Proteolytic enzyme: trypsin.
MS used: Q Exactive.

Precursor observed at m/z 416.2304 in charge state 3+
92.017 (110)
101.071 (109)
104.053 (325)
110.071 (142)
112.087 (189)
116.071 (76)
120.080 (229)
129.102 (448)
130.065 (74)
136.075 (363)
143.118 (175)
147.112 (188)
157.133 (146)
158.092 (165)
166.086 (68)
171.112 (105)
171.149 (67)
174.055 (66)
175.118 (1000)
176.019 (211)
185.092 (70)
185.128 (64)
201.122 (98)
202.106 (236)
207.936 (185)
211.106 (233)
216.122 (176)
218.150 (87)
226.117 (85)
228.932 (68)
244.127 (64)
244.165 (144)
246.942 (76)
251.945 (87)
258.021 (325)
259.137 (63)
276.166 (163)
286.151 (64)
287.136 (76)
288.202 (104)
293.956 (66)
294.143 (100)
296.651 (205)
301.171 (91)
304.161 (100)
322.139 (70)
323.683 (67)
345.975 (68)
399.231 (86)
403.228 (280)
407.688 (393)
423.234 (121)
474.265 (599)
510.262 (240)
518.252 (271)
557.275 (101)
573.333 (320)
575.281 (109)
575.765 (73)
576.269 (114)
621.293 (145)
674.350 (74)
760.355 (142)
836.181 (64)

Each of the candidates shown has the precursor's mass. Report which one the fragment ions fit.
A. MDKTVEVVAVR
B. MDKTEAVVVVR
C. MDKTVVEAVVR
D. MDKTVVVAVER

Answer: D
The b and y ions that match come to 2 for A, 1 for B, 4 for C and 7 for D.

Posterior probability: 99%
Matched peaks: 175.118: y1 +R | 304.161: y2 +E | 403.228: y3 +V | 474.265: y4 +A | 573.333: y5 +V | 575.281: b5 | 674.350: b6 +V | 158.092: y1-NH3 | 286.151: y2-H2O | 287.136: y2-NH3 | 557.275: b5-H2O | 104.053: immonium M | 112.087: immonium R-NH3